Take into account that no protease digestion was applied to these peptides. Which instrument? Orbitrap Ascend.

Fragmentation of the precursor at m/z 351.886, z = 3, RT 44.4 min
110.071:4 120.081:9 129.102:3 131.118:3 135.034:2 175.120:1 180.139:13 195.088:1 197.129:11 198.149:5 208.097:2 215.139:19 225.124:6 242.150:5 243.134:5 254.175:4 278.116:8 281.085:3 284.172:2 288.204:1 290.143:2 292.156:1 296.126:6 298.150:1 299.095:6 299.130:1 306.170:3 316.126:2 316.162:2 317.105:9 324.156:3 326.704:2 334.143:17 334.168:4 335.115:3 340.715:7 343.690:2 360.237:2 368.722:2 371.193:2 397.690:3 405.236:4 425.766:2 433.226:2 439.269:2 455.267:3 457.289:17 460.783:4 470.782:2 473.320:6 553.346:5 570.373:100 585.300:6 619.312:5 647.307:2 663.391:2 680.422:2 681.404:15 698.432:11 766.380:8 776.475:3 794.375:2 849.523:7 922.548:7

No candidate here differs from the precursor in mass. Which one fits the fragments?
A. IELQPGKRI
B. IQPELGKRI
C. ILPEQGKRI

A fits best. Matched b and y ions stand at 7 for A, 5 for B and 4 for C.

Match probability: 99%
Fragment matches:
* 288.204 = y2
* 473.320 = y4
* 570.373 = y5
* 698.432 = y6
* 470.782 = y8^2
* 243.134 = b2
* 922.548 = b8
* 553.346 = y5-17
* 681.404 = y6-17
* 225.124 = b2-18
* 215.139 = a2
* 242.150 = int. LQ
* 371.193 = int. ELQ